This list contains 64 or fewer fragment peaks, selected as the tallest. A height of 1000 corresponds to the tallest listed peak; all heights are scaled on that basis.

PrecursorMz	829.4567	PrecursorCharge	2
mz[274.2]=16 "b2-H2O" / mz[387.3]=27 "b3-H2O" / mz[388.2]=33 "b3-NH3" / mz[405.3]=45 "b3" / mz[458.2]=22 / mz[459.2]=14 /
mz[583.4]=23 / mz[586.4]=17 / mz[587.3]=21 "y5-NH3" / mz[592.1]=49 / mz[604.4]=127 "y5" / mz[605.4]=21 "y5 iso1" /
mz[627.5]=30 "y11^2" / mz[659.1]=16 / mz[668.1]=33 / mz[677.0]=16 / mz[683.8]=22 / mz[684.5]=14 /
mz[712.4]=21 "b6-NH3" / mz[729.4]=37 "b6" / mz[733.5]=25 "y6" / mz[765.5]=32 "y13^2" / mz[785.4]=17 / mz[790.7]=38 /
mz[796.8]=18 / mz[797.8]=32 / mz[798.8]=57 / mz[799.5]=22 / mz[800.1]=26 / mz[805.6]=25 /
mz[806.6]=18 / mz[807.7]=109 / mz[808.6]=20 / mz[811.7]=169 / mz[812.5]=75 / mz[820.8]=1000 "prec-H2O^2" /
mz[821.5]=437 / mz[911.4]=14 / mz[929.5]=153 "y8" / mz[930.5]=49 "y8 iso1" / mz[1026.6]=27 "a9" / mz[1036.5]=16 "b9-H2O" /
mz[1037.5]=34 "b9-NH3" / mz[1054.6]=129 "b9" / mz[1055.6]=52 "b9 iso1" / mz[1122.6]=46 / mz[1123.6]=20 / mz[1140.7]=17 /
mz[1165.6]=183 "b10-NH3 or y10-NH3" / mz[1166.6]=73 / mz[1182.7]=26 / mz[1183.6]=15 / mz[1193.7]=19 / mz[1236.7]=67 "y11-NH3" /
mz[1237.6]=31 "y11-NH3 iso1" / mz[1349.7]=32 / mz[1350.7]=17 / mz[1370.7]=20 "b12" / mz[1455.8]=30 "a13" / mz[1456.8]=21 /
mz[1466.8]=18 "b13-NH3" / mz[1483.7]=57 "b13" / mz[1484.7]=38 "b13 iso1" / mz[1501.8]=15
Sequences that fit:
* QYLAPRPVEQSTIR [very strong, 99%]
Modifications: none; Elemental formula: C73H120N22O22; Precursor error: +2.5 ppm; Precursor neutral mass: 1656.899 Da

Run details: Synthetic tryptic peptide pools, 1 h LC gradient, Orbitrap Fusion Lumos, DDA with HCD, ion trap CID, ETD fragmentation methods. Sample details: run type: standard; material: synthetic tryptic peptide pool. Tandem mass spectra were obtained by CID. Expect fragment mass errors of up to 0.5 m/z. The peptides are synthetic standards.